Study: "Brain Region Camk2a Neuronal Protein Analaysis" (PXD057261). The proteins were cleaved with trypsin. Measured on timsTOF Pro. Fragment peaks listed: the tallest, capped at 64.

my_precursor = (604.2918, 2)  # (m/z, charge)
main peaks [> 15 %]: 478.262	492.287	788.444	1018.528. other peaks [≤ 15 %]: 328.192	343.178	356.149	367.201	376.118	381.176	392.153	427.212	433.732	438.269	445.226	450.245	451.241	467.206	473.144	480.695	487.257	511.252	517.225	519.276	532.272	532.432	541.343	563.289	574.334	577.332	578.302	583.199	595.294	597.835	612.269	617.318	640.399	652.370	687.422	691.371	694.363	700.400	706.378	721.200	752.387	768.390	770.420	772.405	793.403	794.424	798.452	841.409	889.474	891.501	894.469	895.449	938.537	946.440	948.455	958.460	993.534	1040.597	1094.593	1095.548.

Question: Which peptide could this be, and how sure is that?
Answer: [Acetyl]-M[Oxidation]ETPLQFQR
Estimated confidence: confident, 99%
Runners-up: none close

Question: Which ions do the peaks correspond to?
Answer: [(450.25, "y3"), (578.30, "y4"), (612.27, "b5-H2O"), (788.44, "y6"), (841.41, "b7-CH4SO"), (1018.53, "y8")]

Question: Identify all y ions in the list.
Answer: y3, y4, y6 and y8.

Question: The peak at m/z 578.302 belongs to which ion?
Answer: Peak at m/z 578.302, assigned y4: the last 4 residues (QFQR), charge 1+.